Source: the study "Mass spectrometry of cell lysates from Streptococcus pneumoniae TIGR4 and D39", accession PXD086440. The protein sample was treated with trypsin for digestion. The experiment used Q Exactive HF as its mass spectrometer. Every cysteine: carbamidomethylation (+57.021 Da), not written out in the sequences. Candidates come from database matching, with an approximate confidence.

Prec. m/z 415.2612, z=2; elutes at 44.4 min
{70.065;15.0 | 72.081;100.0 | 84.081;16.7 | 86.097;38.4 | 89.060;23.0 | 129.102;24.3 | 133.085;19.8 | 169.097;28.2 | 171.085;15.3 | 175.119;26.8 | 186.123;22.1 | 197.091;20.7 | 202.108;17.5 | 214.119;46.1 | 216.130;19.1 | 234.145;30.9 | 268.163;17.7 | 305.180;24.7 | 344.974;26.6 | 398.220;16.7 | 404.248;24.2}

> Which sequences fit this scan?
VNVLVASK
Confidence in the match: firm

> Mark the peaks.
imm. V 72.081 | imm. K-NH3 84.081 | imm. L/I 86.097 | y1-H2O 129.102 | a2 186.123 | b2-NH3 197.091 | b2 214.119 | y2 234.145 | y3 305.180 | y4 404.248

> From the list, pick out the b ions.
b2.

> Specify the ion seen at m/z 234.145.
m/z 234.145, ion y2, the last 2 residues (SK), charge 1+.

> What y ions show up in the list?
y2, y3 and y4.

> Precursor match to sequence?
m/z (calc) = 415.2607; error = +1.1 ppm.